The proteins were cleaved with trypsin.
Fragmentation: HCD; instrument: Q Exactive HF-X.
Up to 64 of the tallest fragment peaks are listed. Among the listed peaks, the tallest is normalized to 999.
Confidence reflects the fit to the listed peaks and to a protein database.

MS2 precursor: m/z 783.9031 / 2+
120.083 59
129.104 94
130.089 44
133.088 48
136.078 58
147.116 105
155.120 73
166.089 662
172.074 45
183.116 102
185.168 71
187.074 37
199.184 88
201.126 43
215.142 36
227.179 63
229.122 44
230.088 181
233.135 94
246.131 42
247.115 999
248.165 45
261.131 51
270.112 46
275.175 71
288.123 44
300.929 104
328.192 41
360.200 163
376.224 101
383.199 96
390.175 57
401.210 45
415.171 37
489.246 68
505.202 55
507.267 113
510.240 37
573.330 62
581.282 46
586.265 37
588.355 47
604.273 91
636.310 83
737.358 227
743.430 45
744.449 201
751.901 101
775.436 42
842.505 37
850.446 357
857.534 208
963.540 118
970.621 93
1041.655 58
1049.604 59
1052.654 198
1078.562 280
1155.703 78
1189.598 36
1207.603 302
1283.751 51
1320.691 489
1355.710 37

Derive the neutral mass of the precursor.
Multiplying (m/z − 1.00728) by 2 gives a neutral mass of 1565.792 Da.

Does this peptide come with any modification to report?
Reportable modification: yes; oxidation on M2.

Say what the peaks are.
- y1-H2O, 129.104
- y1-NH3, 130.089
- y1, 147.116
- b2-CH4SO, 183.116
- int. IL-CO, 199.184
- y2-NH3, 201.126
- int. LT, 215.142
- int. IL, 227.179
- int. DI, 229.122
- int. M[Oxidation]I-CO, 233.135
- b2, 247.115
- int. M[Oxidation]I, 261.131
- y3, 275.175
- b3, 360.200
- y4, 376.224
- int. M[Oxidation]IE, 390.175
- b4, 489.246
- int. M[Oxidation]IED, 505.202
- y5, 507.267
- b5-H2O, 586.265
- b5, 604.273
- y6, 636.310
- y7, 737.358
- p-CH4SO 2+, 751.901
- y8, 850.446
- y9, 963.540
- y10, 1078.562
- y11-H2O, 1189.598
- y11, 1207.603
- y12, 1320.691

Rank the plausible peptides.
{"VM[Oxidation]IEDILTEMTGAK": "99%"}
Probably mixed in: GNLGANAILGVSIAAAR (2+, m/z 784.46): b2 172.074, y6 588.355, y8 744.449, y9 857.534, y10 970.621, y11 1041.655, y12 1155.703